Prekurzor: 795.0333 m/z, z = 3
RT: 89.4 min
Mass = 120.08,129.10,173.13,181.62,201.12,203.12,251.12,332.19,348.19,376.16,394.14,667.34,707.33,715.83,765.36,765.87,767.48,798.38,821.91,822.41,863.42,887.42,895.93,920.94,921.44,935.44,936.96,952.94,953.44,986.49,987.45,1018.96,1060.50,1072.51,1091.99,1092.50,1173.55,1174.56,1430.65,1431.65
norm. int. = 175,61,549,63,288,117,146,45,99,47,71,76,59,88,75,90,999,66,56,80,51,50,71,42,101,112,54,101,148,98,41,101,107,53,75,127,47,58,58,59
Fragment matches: 332.19 (y3 +NAK); 667.34 (y6 +STF); 798.38 (y7 +M); 935.44 (y8 +H); 1072.51 (y9 +H); 1173.55 (y10 +T); 1430.65 (y12 +EQ); 715.83 (y12²⁺); 765.36 (y13²⁺ +V); 821.91 (y14²⁺ +L); 1091.99 (y18²⁺); 201.12 (b2 +TV); 348.19 (b3 +F); 953.44 (b8); 952.94 (b16²⁺); 129.10 (y1-H2O); 1431.65 (b12-NH3); 173.13 (a2); 376.16 (DM[Oxidation]L internal); 394.14 (FMD internal); 120.08 (imm F); 765.87 (y13²⁺ 13C); 822.41 (y14²⁺ 13C); 1092.50 (y18²⁺ 13C); 1174.56 (y10 13C)
Possible peptides:
* TVFMDM[Oxidation]LVEQTHHMSTFNAK | 60%
* TVFM[Oxidation]DMLVEQTHHMSTFNAK | 35%
Positional isomers that this scan does not fully resolve.
Precursor neutral mass: 2382.078 Da

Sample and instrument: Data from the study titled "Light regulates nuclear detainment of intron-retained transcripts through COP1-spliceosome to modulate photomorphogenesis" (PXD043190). The sample was taken from Arabidopsis thaliana. The peptides result from digestion with trypsin. Fragmentation by HCD; spectra measured on Orbitrap Fusion.